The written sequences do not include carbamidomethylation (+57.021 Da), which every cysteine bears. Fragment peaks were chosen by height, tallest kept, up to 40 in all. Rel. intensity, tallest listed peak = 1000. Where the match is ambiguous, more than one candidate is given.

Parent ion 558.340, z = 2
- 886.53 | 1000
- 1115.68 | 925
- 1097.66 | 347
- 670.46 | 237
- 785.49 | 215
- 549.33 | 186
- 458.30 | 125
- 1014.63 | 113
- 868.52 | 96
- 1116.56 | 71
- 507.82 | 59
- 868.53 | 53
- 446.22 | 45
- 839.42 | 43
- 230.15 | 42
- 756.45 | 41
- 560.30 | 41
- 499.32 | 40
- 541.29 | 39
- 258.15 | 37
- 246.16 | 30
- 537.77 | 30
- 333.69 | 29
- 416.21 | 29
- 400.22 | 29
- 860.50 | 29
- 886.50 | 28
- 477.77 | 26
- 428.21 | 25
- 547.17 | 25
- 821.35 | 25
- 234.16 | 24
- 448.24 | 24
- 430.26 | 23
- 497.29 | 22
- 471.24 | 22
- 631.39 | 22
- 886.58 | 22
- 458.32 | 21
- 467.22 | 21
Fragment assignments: y2 +AR at 246.16, y4 +VL at 458.30, y6 +IV at 670.46, y7 +D at 785.49, y8 +T at 886.53, y9 +K at 1014.63, y9^2 at 507.82, b2 +TK at 230.15, b4 +TD at 446.22, y8-18 at 868.53, b4-18 at 428.21, b5-18 at 541.29, precursor-18^2 at 549.33, precursor at 1115.68
Top hit: TKTDIVVLAR
Estimated confidence: secure, 99%
Modifications: none | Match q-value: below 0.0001 | From protein: Formyltetrahydrofolate deformylase (purU, A0A0H3CE68) | Residues the ladder does not order: I5-V6, V7-L8, A9-R10

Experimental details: The sample was sourced from Caulobacter vibrioides NA1000. The sample: strain: NA1000; medium: PYE. Digestion was done with trypsin. Instrument | timsTOF Pro.